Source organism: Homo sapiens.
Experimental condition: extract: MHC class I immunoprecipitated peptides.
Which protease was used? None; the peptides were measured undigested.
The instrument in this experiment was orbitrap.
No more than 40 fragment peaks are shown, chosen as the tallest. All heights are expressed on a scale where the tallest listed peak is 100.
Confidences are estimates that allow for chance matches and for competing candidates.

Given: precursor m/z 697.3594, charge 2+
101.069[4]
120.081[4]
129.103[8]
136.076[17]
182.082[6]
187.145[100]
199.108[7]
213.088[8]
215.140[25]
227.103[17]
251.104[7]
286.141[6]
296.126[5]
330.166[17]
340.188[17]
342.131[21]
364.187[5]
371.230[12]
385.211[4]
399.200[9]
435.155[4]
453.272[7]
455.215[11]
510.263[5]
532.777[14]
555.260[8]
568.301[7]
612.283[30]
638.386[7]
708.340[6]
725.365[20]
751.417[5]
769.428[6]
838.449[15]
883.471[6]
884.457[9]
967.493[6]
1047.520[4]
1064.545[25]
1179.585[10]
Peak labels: y1 = 182.08 | y2 = 296.13 | y4 = 555.26 | y5 = 612.28 | y6 = 725.37 | y7 = 838.45 | y8 = 967.49 | y9 = 1064.55 | y9++ = 532.78 | y10 = 1179.59 | b2 = 215.14 | b3 = 330.17 | y6-NH3 = 708.34 | y9-NH3 = 1047.52 | a2 = 187.15 | int(PE-CO) = 199.11 | int(DP) = 213.09 | int(PE) = 227.10 | int(PEL) = 340.19 | int(DPE) = 342.13 | int(PELL) = 453.27 | int(IDPE) = 455.22 | int(PELLGK) = 638.39 | imm Y = 136.08
Best match: TIDPELLGKMNY, 0.99
Modified residues: none | Molecular formula: C62H100N14O20S | Calculated mass: 1392.6959 Da | Bond coverage: 9 of 11 | Species: Homo sapiens | Measured neutral mass: 1392.704 Da